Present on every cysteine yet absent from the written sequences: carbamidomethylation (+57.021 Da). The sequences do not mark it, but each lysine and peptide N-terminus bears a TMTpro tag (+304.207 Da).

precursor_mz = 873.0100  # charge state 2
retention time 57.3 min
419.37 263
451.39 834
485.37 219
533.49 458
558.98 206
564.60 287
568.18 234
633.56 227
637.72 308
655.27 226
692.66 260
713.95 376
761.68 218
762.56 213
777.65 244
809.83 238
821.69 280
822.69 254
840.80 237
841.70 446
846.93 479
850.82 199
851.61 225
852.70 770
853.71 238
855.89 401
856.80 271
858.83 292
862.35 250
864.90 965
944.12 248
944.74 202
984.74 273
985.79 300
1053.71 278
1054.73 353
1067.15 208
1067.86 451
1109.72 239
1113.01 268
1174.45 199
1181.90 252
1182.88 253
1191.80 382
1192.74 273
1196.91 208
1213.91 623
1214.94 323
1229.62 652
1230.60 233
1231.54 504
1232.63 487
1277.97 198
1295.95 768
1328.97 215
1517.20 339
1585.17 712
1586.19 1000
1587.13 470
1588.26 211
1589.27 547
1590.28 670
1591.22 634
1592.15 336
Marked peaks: [(451.39, "y1"), (1213.91, "y7"), (1214.94, "y7 iso1"), (564.60, "y2"), (821.69, "y4"), (1053.71, "b6"), (984.74, "y5"), (419.37, "b1"), (692.66, "y3"), (633.56, "b3"), (761.68, "b4")]
First choice: NLTQYEQLK - 0.99
Modifications: only the fixed ones; Molecular formula: C66[13C]14H131N15[15N]4O23; Precursor mass error: +2.2 ppm; Taxon: Homo sapiens; Observed mass: 1744.005 Da

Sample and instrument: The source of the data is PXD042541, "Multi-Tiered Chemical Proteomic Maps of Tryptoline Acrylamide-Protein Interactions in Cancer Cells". Species sampled: Homo sapiens. Experimental condition: strain: Ramos; material: cells. The protein sample was treated with trypsin for digestion. Fragmentation method: CID. The fragment scans are low resolution (about ±0.5 m/z).